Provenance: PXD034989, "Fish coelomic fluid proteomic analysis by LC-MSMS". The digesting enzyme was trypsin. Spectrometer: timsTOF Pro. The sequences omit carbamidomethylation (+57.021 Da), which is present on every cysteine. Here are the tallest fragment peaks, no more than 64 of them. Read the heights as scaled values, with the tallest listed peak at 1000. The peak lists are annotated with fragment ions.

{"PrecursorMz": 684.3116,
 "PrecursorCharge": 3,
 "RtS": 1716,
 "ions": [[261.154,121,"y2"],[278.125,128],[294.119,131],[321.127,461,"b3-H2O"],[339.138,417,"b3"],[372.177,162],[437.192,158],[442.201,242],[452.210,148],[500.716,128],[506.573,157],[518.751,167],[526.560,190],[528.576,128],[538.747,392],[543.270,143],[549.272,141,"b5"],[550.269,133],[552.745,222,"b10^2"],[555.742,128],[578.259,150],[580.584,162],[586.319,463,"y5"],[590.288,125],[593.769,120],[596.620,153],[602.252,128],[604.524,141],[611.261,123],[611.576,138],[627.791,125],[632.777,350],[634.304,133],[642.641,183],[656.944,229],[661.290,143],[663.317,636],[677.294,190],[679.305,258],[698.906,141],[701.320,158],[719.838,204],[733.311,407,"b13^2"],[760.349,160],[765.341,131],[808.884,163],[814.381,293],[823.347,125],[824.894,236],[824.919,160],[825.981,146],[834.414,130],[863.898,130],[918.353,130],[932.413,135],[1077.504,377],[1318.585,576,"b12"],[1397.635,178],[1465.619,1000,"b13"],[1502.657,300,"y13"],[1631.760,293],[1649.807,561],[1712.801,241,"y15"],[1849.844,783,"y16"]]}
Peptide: SNHPIM[Oxidation]VDGHDVM[Oxidation]PEVNK (90%)
Chemical formula: C85H135N25O30S2
Precursor error: -5.8 ppm
Bonds covered: 7 of 17
Residues the ladder does not order: S1-N2, P4-I5, M6-H10, D11-V12, P14-V16, N17-K18